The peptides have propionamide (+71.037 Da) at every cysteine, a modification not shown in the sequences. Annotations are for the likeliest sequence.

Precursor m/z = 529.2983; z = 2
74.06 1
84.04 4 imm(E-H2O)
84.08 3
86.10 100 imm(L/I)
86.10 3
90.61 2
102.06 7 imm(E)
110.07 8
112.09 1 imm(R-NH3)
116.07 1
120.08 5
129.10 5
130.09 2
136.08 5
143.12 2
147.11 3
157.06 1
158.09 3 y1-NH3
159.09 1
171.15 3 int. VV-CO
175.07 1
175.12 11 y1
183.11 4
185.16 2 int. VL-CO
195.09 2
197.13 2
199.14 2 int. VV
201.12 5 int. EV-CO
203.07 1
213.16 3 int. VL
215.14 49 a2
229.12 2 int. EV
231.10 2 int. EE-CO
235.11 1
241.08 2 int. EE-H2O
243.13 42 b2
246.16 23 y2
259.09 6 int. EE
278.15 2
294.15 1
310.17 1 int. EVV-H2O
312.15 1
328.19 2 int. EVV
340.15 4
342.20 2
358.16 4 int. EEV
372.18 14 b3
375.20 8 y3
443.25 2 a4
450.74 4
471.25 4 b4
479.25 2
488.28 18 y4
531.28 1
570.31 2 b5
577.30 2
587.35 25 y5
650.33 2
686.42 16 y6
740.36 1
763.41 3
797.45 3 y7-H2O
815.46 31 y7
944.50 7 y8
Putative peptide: IEEVVLEAR
Certainty: high
Not ruled out: n/a
Elemental formula: C46H80N12O16
Precursor error: +0.5 ppm
Matched intensity: 84%
Backbone bonds with an ion: 8 of 8
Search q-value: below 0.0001
Precursor neutral mass: 1056.582 Da
Order not fixed by the main ion series: none

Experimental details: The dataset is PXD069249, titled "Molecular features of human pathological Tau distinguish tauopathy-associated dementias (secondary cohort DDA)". Species of origin: Homo sapiens. Experimental condition: material: brain tissue, Brodmann area 39; extract: sarkosyl-insoluble fraction; clinical group: corticobasal degeneration. Protease for the digest: trypsin. Spectra were recorded on Q Exactive HF using HCD fragmentation.